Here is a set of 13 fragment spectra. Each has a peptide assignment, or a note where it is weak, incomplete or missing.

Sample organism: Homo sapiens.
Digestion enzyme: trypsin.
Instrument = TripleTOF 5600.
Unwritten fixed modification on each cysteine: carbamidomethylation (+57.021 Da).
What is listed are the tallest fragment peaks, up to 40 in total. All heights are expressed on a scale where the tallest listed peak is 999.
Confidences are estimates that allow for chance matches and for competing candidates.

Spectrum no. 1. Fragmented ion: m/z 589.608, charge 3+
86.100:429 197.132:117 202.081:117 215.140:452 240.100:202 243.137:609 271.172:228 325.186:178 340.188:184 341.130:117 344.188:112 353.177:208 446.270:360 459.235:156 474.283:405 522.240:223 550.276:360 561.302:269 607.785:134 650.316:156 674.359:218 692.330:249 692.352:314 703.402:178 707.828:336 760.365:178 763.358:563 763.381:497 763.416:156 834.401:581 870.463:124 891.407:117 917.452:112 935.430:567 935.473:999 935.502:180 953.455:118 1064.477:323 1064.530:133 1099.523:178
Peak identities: 550.28 = y10++, 707.83 = y13++, 353.18 = b3, 240.10 = b2, 325.19 = a3, 760.37 = y7, 1099.52 = y10, 607.79 = y11++
Top hit: [-17.0265]-QQIAEDPELTHSSSNK, good
Modified residues: cyclisation to pyroglutamate on the N-terminus
Taxon: Homo sapiens

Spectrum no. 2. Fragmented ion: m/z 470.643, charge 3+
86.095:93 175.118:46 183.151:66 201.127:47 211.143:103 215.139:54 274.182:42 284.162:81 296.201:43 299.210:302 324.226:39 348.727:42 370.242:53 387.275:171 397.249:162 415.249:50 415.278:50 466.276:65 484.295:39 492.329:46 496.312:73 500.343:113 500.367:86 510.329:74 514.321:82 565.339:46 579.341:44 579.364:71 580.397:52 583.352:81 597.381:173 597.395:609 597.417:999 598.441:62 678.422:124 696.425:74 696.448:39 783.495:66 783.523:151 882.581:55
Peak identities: 597.42 = y5, 299.21 = y5++, 387.28 = y3, 397.25 = b4-H2O, 86.10 = L/I immonium, 284.16 = internal SVP, 696.43 = b7-H2O, 510.33 = b5-H2O, 783.50 = y7, 882.58 = y8, 215.14 = internal IT, 370.24 = y3-NH3, 415.25 = b4, 201.13 = b2, 175.12 = y1, 296.20 = b3-H2O
Top hit: ISITLVSVPLIVR, firm
Modified residues: none
Taxon: Homo sapiens

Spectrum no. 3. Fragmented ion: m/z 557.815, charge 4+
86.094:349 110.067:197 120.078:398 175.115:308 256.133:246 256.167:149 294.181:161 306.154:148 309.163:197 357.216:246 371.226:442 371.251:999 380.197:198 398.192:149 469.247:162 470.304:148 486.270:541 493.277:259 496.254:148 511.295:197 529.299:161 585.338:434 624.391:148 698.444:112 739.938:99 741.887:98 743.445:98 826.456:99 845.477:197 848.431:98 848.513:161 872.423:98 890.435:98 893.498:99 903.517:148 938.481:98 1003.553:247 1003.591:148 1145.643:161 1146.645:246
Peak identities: 486.27 = y4, 585.34 = y5, 120.08 = F immonium, 86.09 = L/I immonium, 493.28 = y9-H2O++, 1003.55 = y9, 256.13 = b3-H2O, 357.22 = internal TAAL, 511.30 = b6-H2O, 845.48 = y7, 469.25 = y4-NH3, 529.30 = b6, 1145.64 = y11, 256.17 = internal AAL
Top hit: ATTAALLLEAQAATGFLVDPVR, good
Modified residues: none
Taxon: Homo sapiens

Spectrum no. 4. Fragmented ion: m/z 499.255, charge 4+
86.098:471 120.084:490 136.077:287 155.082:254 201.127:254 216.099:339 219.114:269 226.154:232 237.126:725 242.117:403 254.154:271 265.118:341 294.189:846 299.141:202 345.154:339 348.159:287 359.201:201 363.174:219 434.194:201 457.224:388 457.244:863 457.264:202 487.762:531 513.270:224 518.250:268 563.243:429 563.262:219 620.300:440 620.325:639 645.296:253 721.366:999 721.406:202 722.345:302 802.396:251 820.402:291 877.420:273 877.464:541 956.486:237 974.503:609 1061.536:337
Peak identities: 721.37 = y5, 457.24 = y3, 237.13 = internal TY-CO, 974.50 = y8, 487.76 = y8++, 120.08 = F immonium, 86.10 = L/I immonium, 620.30 = y4, 563.24 = b5, 242.12 = internal SPG, 265.12 = internal TY, 216.10 = b2, 345.15 = b3-H2O, 1061.54 = y9, 136.08 = Y immonium, 348.16 = internal FAE, 219.11 = internal FA, 155.08 = internal PG, 645.30 = b6-NH3, 956.49 = y8-H2O
Top hit: NTFAEVTGLSPGVTYYFK, good
Modified residues: none
Taxon: Homo sapiens

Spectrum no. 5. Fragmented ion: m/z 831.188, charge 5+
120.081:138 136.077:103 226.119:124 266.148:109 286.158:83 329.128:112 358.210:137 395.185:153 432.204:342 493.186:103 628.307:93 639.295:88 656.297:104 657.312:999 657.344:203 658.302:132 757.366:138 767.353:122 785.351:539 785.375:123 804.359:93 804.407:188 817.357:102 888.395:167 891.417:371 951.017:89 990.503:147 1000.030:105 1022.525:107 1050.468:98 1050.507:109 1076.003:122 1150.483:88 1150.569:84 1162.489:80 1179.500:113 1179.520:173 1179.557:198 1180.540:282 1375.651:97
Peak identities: 657.31 = y5, 785.35 = b7, 891.42 = y7, 432.20 = y3, 1179.52 = b11, 120.08 = F immonium, 226.12 = internal QP, 1076.00 = y18++, 266.15 = internal PPA, 656.30 = b6, 136.08 = Y immonium, 1050.47 = b10, 1375.65 = b13, 628.31 = a6, 1162.49 = b11-NH3
Top hit: ERPGSEEPPAEPVSFYTQPFSHYGQALCVSFPQPCR, good
Modified residues: only the fixed ones
Taxon: Homo sapiens

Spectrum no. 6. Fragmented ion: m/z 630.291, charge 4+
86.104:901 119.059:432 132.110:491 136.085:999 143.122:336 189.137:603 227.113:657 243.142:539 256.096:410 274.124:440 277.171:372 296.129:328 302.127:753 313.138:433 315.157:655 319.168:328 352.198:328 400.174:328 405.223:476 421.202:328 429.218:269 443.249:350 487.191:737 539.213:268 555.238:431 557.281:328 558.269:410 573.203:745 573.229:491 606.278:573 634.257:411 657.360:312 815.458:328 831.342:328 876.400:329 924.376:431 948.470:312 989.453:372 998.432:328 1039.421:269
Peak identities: 487.19 = b4, 274.12 = a2, 924.38 = y8, 634.26 = b5, 876.40 = b7
Top hit: DWQGFLELYLQNSPEACDYGL, tentative

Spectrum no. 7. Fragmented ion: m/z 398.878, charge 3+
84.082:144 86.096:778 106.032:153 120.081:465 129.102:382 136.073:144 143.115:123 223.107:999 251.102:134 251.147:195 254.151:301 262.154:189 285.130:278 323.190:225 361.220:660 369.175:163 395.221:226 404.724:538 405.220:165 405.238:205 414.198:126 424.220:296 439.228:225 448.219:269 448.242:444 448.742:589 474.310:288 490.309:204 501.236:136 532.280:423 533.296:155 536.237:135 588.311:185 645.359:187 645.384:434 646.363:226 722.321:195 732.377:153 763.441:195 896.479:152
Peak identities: 86.10 = L/I immonium, 404.72 = y6++, 120.08 = F immonium, 448.24 = y7++, 645.38 = y5, 532.28 = y4, 129.10 = y1-H2O, 395.22 = y3, 323.19 = y5++, 439.23 = y7-H2O++, 369.18 = b4-H2O, 533.30 = y9++, 84.08 = K-NH3 immonium
Top hit: EGISYLHFTK, firm
Modified residues: none
Taxon: Homo sapiens

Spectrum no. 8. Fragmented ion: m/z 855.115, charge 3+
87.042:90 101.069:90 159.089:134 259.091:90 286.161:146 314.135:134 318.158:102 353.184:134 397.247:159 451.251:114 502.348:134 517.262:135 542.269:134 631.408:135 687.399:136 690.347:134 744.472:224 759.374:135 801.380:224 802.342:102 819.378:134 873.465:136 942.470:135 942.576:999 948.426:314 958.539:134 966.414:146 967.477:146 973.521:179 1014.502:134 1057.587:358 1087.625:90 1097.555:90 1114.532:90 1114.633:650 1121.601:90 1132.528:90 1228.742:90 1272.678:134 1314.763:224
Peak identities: 942.58 = y8, 1057.59 = y9, 948.43 = b7-H2O, 744.47 = y6, 159.09 = W immonium, 314.14 = internal DPT, 819.38 = b6, 802.34 = b6-NH3, 1132.53 = b9-H2O
Top hit: QWVEEFFPSVSLGDPTLETLLR, tentative

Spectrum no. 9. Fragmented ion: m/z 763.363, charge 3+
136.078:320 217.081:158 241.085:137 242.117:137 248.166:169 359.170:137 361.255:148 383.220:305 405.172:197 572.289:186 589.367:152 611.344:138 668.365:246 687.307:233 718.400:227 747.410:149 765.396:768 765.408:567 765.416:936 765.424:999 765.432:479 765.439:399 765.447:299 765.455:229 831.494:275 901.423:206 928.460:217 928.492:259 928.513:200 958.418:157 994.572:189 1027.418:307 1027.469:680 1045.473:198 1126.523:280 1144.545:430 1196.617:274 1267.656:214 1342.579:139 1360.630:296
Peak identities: 765.42 = y7, 1027.47 = b10-H2O, 1144.55 = b11, 136.08 = Y immonium, 383.22 = y7++, 1360.63 = b13, 1126.52 = b11-H2O, 928.49 = y8, 668.37 = y6, 687.31 = b6, 901.42 = b8, 1045.47 = b10, 572.29 = b5, 248.17 = y2, 958.42 = b9, 747.41 = y7-H2O, 1342.58 = b13-H2O, 611.34 = y5, 242.12 = internal PGS
Top hit: TSVFHDVDGSVSEYPGSYLTK, good
Modified residues: none
Taxon: Homo sapiens

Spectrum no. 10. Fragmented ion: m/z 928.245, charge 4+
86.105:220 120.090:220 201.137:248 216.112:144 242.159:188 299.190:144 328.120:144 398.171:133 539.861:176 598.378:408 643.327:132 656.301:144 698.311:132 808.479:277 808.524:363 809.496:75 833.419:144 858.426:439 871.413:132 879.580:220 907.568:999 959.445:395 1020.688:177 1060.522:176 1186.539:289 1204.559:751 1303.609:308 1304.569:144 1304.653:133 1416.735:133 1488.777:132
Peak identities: 907.57 = b8, 1204.56 = y11, 858.43 = y7, 598.38 = b5, 959.45 = y8, 808.52 = b7, 1303.61 = y12, 1186.54 = y11-H2O, 879.58 = a8, 1060.52 = y9, 1416.74 = y13, 643.33 = y12-H2O++
Top hit: RIQSIPLVIGQFLEAVDQNTAIVGSTTGSNYYVR, tentative

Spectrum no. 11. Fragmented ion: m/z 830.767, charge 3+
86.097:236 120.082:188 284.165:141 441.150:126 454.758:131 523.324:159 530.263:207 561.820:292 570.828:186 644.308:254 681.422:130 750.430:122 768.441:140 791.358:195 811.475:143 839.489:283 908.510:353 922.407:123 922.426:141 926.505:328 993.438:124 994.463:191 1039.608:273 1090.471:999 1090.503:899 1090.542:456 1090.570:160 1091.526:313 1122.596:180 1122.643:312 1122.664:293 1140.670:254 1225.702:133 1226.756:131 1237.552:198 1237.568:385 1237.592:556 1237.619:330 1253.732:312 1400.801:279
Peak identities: 1090.50 = y9, 1237.57 = y10, 908.51 = b10-H2O, 926.51 = b10, 1122.64 = b12-H2O, 1253.73 = b13, 561.82 = b12-H2O++, 839.49 = b9, 1400.80 = b14, 1039.61 = b11, 644.31 = y5, 86.10 = L/I immonium, 530.26 = y4, 791.36 = y6, 120.08 = F immonium, 570.83 = b12++, 1090.57 = y20++, 768.44 = b8, 454.76 = b10-H2O++, 681.42 = b7, 993.44 = y8, 922.41 = y7, 750.43 = b8-H2O
Top hit: GRPIVSASASLTIFPAMFNPEER, firm
Modified residues: none
Taxon: Homo sapiens

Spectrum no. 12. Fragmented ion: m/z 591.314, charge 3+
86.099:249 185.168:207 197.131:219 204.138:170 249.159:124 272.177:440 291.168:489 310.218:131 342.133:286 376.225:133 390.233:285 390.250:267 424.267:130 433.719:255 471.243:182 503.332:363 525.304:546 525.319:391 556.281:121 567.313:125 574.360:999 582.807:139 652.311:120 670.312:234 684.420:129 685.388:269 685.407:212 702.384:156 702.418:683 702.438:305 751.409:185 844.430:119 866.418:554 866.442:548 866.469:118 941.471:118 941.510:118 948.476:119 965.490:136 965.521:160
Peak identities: 86.10 = L/I immonium, 185.17 = a2, 471.24 = y9++, 376.23 = b3, 567.31 = y5, 844.43 = y8, 941.47 = y9
Top hit: LVYLVENPGGYVAYSK, good
Modified residues: none
Taxon: Homo sapiens

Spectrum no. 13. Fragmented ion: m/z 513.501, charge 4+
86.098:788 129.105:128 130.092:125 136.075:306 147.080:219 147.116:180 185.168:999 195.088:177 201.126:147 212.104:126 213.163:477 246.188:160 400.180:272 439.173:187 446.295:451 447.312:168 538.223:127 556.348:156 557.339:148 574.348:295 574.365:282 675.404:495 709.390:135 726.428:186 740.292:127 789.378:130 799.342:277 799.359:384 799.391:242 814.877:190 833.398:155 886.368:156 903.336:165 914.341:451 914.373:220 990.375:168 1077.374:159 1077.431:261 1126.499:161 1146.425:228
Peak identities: 185.17 = a2, 86.10 = L/I immonium, 675.40 = y6, 213.16 = b2, 446.30 = y4, 136.08 = Y immonium, 574.35 = y5, 195.09 = internal GH, 1126.50 = b11, 556.35 = y5-H2O, 557.34 = y5-NH3, 789.38 = y14++
Top hit: IVSSSDVGHDEYSTQSLVK, good
Modified residues: none
Taxon: Homo sapiens